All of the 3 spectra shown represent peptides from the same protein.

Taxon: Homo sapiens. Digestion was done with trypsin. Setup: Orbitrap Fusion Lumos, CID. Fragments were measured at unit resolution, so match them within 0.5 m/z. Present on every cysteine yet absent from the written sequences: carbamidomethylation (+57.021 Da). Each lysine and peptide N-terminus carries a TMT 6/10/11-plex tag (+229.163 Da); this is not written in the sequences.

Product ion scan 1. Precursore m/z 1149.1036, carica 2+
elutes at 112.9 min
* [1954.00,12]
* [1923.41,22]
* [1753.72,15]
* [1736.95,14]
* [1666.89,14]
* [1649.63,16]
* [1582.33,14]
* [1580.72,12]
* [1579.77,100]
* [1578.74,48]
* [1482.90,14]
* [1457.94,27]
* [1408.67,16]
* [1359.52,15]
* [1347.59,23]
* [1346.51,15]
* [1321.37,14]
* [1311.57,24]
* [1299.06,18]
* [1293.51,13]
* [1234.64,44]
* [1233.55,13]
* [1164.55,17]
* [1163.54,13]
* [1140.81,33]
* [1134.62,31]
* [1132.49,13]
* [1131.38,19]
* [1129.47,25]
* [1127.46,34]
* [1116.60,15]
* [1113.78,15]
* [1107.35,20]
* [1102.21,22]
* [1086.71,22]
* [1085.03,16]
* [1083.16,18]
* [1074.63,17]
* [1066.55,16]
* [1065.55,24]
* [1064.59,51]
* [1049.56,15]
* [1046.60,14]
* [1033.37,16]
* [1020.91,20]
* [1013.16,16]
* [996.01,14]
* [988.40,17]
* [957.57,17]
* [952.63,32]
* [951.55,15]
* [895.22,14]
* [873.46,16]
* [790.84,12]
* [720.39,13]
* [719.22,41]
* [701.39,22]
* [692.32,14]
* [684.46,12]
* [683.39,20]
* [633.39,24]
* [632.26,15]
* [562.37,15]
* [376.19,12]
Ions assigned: 376.19 = y1, 562.37 = y2, 951.55 = y5, 1064.59 = y6, 1163.54 = y7, 1578.74 = y11, 632.26 = b4, 719.22 = b5, 873.46 = b7, 1134.62 = b9, 1233.55 = b10, 1346.51 = b11, 1046.60 = y6-H2O, 701.39 = b5-H2O, 1116.60 = b9-H2O, 720.39 = b5 iso1, 1065.55 = y6 iso1
Sequence: DSLSSPGNFVLTCQWK
Reliability: 99%
Runners-up: none

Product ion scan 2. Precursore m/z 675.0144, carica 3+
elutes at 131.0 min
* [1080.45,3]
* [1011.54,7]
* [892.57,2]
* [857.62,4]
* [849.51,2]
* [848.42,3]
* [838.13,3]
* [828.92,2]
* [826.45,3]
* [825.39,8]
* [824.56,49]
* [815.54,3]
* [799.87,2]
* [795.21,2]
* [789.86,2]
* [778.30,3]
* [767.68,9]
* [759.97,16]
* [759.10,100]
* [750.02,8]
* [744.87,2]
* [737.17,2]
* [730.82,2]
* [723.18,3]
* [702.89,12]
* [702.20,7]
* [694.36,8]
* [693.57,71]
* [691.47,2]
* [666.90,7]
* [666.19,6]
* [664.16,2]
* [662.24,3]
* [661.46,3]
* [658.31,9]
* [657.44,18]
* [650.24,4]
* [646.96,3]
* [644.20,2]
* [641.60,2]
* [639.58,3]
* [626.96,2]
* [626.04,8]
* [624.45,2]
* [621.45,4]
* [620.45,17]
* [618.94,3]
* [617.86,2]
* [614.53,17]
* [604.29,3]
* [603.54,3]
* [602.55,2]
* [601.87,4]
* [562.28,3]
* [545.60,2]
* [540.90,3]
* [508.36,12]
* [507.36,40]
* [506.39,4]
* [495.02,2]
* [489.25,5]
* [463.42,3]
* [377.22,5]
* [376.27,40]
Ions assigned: 376.27 = y1, 507.36 = y2, 620.45 = y3, 691.47 = y4, 848.42 = b6, 1011.54 = b7, 759.10 = b12++, 824.56 = b13++, 614.53 = b9-H2O++, 693.57 = b11-H2O++ or y10-H2O++, 377.22 = y1 iso1, 508.36 = y2 iso1, 621.45 = y3 iso1, 849.51 = b6 iso1
Sequence: DSMGDLYSFSALMK
Reliability: 99%
Runners-up: none

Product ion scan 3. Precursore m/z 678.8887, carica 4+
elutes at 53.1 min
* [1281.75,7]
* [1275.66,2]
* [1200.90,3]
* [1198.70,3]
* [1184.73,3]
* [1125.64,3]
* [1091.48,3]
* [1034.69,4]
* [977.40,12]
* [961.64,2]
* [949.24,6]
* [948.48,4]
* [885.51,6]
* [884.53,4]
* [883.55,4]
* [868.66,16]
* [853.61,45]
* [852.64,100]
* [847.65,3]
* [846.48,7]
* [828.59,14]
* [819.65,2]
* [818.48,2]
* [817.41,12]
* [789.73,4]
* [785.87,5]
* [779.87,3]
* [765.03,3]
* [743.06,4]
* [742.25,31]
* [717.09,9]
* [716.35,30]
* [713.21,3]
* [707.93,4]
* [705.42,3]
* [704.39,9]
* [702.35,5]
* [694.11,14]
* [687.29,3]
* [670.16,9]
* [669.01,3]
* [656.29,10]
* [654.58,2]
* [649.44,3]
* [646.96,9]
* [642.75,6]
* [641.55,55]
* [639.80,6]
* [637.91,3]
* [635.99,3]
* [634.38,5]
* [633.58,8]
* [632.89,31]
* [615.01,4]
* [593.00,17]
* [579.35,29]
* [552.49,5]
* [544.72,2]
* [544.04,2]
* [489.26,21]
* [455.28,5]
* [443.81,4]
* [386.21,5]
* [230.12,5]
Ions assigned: 1184.73 = y6, 593.00 = y6++, 1281.75 = y7, 641.55 = y7++, 868.66 = y9++, 579.35 = y9+++, 948.48 = y10++, 632.89 = y10+++, 742.25 = y13+++, 489.26 = b3, 704.39 = b5, 817.41 = b6, 977.40 = b7, 716.35 = b9++, 765.03 = b10++, 694.11 = b13+++, 687.29 = b5-NH3, 705.42 = b5 iso1, 818.48 = b6 iso1
Sequence: GSDSQLCPKPPPKPCK
Reliability: 99%
Runners-up: none

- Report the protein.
  Breast cancer anti-estrogen resistance protein 3 (BCAR3, O75815).

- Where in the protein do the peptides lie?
  DSLSSPGNFVLTCQWK (178-193), GSDSQLCPKPPPKPCK (394-409), DSMGDLYSFSALMK (639-652).

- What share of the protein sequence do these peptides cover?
  Of 825 residues, they cover 46 (6%).